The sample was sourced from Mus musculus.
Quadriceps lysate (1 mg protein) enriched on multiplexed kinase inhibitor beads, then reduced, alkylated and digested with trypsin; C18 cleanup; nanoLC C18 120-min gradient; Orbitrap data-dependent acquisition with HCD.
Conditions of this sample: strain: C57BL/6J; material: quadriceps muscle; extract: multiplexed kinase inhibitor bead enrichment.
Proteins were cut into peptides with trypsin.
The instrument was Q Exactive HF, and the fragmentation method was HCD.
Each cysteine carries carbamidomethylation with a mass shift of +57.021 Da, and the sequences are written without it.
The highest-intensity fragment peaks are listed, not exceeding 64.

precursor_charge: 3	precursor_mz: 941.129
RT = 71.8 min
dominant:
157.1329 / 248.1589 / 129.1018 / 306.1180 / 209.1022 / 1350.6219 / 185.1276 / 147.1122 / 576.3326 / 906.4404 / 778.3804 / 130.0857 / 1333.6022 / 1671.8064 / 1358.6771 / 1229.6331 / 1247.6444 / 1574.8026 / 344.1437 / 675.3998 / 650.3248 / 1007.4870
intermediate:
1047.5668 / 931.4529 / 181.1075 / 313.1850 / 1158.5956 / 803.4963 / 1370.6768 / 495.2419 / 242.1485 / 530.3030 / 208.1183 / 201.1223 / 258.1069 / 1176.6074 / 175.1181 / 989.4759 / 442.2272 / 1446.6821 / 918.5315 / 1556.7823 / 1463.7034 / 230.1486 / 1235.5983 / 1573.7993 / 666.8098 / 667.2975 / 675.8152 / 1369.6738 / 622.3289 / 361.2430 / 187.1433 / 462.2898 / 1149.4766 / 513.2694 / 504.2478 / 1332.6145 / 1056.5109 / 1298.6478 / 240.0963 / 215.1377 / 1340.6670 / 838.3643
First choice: ALQEAHQQTLDDLQ[Ammonia-loss]AEEDKVNTLTK
Confidence: good
Share of listed intensity explained: 78%
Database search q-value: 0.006
Interpreted peaks:
mz,ion
157.1329,a2
248.1589,y2
129.1018,y1-H2O
209.1022,int. AH
1350.6219,b12
185.1276,b2
147.1122,y1
576.3326,y5
906.4404,b8
778.3804,b7
130.0857,y1-NH3
1333.6022,b12-NH3
1358.6771,y12
1229.6331,y11-H2O
1247.6444,y11
344.1437,int. LDD
675.3998,y6
650.3248,b6
1007.4870,b9
1047.5668,y9
181.1075,int. AH-CO
313.1850,b3
1158.5956,y10-H2O
803.4963,y7
495.2419,b9-H2O 2+
242.1485,int. LQ
258.1069,int. QE
1176.6074,y10
989.4759,b9-H2O
442.2272,b4
1446.6821,b13-NH3
1463.7034,b13
230.1486,y2-H2O
1235.5983,b11
666.8098,b12-H2O 2+
667.2975,b12-NH3 2+
675.8152,b12 2+
622.3289,a6
361.2430,y3
187.1433,int. TL-CO
462.2898,y4
513.2694,b5
504.2478,b9 2+
1332.6145,b12-H2O
240.0963,int. QE-H2O
215.1377,int. TL
1340.6670,y12-H2O